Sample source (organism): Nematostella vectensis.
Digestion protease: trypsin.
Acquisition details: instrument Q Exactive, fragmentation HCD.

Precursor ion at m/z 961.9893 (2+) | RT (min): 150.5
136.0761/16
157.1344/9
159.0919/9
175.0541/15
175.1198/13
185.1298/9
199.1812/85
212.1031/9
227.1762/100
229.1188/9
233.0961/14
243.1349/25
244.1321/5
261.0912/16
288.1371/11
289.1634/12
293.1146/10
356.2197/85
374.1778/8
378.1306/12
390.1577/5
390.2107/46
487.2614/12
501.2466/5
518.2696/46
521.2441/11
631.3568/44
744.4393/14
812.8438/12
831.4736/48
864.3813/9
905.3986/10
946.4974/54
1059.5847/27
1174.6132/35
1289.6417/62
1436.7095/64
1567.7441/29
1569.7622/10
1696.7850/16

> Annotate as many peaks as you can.
175.1198 → y1
289.1634 → y2
390.2107 → y3
518.2696 → y4
631.3568 → y5
744.4393 → y6
831.4736 → y7
946.4974 → y8
1059.5847 → y9
1174.6132 → y10
1289.6417 → y11
1436.7095 → y12
1567.7441 → y13
1696.7850 → y14
227.1762 → b2
356.2197 → b3
487.2614 → b4
864.3813 → b7
501.2466 → y4-NH3
199.1812 → a2
229.1188 → int(DL)
233.0961 → int(EM-CO)
243.1349 → int(LE)
261.0912 → int(EM)
374.1778 → int(LEM)
378.1306 → int(FDD)
521.2441 → int(LEMF)

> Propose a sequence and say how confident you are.
LLEMFDDLDSLLQTNR
Conf.: 99%

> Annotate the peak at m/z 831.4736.
The peak at m/z 831.4736 belongs to y7, i.e. the last 7 residues (SLLQTNR), charge 1+.

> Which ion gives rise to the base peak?
At m/z 227.1762: b2, corresponding to the first 2 residues (LL), charge 1+.